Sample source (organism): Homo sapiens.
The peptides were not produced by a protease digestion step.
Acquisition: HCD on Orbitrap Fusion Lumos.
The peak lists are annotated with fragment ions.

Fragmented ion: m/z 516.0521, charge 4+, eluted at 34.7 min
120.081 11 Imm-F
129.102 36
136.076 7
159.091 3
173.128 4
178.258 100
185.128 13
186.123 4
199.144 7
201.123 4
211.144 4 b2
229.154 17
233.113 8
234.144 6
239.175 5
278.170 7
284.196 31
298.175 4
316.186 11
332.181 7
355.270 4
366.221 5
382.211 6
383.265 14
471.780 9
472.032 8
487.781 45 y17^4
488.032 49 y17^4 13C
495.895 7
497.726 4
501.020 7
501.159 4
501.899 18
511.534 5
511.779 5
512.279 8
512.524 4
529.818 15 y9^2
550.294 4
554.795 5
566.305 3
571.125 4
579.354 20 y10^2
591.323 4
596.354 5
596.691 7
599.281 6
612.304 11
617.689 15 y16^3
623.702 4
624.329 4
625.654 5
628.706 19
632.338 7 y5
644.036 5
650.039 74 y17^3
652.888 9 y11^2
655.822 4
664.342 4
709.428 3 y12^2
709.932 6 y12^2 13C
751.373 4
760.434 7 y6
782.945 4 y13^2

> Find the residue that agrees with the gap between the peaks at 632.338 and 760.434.
The residue matching the gap of 128.096 is lysine (K), residue mass 128.095.

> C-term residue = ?
It is alanine (A).

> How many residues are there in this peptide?
It has 18 residues.

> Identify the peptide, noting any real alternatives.
IPGTKM(ox)IFVGIKKKEERA
Posterior probability: 0.99
Could also be: none